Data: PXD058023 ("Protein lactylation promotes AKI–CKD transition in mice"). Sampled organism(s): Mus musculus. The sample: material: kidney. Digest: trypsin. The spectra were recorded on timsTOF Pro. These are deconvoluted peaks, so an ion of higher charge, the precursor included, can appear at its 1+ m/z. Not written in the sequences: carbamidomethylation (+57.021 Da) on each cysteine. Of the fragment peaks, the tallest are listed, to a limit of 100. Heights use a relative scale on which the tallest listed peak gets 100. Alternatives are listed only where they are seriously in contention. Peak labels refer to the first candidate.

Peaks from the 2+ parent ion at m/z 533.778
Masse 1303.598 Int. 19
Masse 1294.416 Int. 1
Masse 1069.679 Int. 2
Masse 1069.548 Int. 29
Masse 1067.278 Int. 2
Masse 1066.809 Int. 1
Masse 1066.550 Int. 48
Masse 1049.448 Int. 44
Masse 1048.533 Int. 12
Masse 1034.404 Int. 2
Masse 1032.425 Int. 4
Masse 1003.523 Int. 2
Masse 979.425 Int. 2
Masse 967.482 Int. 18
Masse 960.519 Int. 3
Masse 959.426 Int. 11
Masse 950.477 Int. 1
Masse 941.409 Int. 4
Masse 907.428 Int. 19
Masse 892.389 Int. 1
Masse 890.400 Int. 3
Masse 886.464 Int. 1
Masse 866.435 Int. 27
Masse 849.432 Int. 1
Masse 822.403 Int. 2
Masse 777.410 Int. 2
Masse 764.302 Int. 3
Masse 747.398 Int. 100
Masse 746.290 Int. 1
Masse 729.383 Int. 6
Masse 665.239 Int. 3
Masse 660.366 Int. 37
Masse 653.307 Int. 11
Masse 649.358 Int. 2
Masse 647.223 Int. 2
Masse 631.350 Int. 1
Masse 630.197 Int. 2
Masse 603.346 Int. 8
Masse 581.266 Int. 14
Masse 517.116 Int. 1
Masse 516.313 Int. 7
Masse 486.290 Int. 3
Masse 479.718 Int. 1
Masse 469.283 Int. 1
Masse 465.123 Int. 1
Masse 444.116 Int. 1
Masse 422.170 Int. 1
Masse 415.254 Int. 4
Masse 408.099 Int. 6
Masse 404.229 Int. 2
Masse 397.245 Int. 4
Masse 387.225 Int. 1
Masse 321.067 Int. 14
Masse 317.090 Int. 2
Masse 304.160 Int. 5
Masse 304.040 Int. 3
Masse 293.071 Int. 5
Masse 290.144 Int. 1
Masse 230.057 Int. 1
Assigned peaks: {"y2": 290.144, "b3-H2O": 397.245, "b3": 415.254, "b4": 486.290, "y4": 581.266, "b5": 649.358, "b6": 777.410, "y6": 866.435, "y7": 967.482, "p": 1066.550}
Proposed peptide: VTK[+86.0368]AYQDR (prob. 40%)
Neutral mass: 1065.541 Da